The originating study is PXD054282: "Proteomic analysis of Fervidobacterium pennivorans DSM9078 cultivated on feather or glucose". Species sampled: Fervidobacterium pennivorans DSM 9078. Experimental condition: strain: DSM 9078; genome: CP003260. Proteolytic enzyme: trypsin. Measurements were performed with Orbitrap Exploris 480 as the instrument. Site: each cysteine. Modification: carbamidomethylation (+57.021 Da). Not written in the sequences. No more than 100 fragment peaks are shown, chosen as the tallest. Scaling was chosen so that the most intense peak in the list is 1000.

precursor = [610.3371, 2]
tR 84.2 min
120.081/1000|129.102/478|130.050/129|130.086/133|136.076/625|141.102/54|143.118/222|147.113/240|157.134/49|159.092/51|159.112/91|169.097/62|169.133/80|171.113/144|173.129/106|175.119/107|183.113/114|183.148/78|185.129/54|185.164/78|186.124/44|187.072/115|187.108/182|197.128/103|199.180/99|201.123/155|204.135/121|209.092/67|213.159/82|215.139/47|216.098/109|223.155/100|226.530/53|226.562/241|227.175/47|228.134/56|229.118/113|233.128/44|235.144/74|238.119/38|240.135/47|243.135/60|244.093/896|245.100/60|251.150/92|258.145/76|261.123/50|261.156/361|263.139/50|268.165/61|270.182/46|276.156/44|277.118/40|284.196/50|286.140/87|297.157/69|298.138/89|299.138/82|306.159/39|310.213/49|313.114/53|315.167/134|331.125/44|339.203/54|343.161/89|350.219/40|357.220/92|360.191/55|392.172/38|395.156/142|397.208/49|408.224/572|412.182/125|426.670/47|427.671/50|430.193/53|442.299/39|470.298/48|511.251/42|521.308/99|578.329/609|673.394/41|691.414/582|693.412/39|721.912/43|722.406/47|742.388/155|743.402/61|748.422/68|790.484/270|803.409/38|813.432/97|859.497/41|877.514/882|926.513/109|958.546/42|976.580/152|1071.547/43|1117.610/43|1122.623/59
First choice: GGEVSVLGIFGGK
Confidence: very strong, 99%
Modifications: none | Formula: C55H90N14O17 | Precursor error: -1.0 ppm | Explained intensity: 62% | Bonds covered: 10 of 12 | Protein: Theronine dehydrogenase-like Zn-dependent dehydrogenase (Ferpe_1637, H9UDV2) | Precursor neutral mass: 1218.660 Da | Peptide ends: one end was not made by the enzyme | Order taken from the database: G1-E3
Labelled peaks: 147.113 [y1] | 204.135 [y2] | 261.156 [y3] | 408.224 [y4] | 521.308 [y5] | 578.329 [y6] | 691.414 [y7] | 790.484 [y8] | 877.514 [y9] | 976.580 [y10] | 244.093 [b3] | 343.161 [b4] | 430.193 [b5] | 129.102 [y1-H2O] | 130.086 [y1-NH3] | 186.124 [y2-H2O] | 187.108 [y2-NH3] | 859.497 [y9-H2O] | 412.182 [b5-H2O] | 511.251 [b6-H2O] | 216.098 [a3] | 315.167 [a4] | 143.118 [int. LG-CO] | 171.113 [int. LG] | 185.164 [int. VL-CO] | 187.072 [int. GE] | 201.123 [int. EV-CO] | 213.159 [int. VL] | 229.118 [int. EV] | 270.182 [int. VLG] | 284.196 [int. LGI] | 286.140 [int. GEV] | 120.081 [immonium F]